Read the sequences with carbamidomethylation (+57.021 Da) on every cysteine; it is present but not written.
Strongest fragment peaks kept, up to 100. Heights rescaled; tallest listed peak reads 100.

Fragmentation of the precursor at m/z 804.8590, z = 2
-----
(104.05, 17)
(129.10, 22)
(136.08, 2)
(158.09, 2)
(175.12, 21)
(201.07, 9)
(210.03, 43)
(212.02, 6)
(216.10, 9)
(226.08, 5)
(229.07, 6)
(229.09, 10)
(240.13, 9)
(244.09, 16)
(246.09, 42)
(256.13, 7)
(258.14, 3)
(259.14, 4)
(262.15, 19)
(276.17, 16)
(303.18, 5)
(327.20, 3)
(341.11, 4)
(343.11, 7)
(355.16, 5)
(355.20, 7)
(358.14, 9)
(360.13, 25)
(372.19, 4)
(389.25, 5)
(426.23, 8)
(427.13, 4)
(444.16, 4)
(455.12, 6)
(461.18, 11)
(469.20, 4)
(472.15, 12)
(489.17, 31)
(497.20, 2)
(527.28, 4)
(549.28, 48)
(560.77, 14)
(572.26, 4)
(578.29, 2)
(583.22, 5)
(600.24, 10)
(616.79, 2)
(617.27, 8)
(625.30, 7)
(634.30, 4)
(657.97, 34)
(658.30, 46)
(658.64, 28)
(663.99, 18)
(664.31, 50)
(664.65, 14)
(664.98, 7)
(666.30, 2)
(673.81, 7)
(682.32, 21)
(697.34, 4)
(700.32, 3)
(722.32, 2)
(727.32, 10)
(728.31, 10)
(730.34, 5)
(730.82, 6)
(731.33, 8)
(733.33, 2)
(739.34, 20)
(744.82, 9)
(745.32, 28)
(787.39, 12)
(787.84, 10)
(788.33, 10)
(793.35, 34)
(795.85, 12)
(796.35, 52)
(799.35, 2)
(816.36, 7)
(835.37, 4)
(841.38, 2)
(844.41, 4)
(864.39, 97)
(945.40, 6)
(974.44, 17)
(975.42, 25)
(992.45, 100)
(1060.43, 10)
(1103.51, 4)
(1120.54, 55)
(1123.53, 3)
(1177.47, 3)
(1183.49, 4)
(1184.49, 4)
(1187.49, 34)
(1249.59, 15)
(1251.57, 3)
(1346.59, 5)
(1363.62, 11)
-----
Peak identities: 104.05 = imm. M, 158.09 = y1-NH3, 175.12 = y1, 216.10 = int. NE-CO, 226.08 = int. NE-H2O, 229.07 = b2-NH3, 229.09 = int. NN, 240.13 = int. EK-H2O, 244.09 = int. NE, 246.09 = b2, 258.14 = int. EK, 259.14 = y2-NH3, 276.17 = y2, 343.11 = b3-NH3, 358.14 = int. NNE, 360.13 = b3, 372.19 = int. NEK, 389.25 = y3, 461.18 = a4, 472.15 = b4-NH3, 489.17 = b4, 549.28 = y4, 560.77 = y9++, 600.24 = b5-NH3, 616.79 = y10-NH3++, 617.27 = b5, 625.30 = y10++, 664.31 = y5, 673.81 = y11-NH3++, 682.32 = y11++, 727.32 = b6-H2O, 728.31 = b6-NH3, 730.34 = y12-H2O++, 730.82 = y12-NH3++, 731.33 = y12-NH3++ 13C, 739.34 = y12++, 745.32 = b6, 793.35 = y6, 795.85 = parent-H2O++, 796.35 = parent-NH3++, 799.35 = b7-NH3, 816.36 = b7, 864.39 = y7, 945.40 = b8, 974.44 = y8-H2O, 975.42 = y8-NH3, 992.45 = y8, 1060.43 = b9, 1103.51 = y9-NH3, 1120.54 = y9, 1249.59 = y10, 1346.59 = y11-NH3, 1363.62 = y11
Sequences that fit:
1. MNNEKQAEDCITR - 0.99
Mods: only the fixed ones
Molecular formula: C62H105N21O25S2
Calculated monoisotopic mass: 1607.7032 Da
Backbone bonds with an ion: 12 of 12
Source protein: Glutathione S-transferase LANCL1 (LANCL1, O43813)
Species: Homo sapiens
Residues the ladder does not order: none

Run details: The material is from Homo sapiens. Sample conditions: extract: whole proteome; method: triplex SILAC (light/medium/heavy), basic reversed-phase fractionation, Q Exactive; silac mix: light DMSO, medium lenalidomide 1 uM, heavy lenalidomide 10 uM; fraction: 06. Proteolytic enzyme: trypsin. Fragmented using HCD.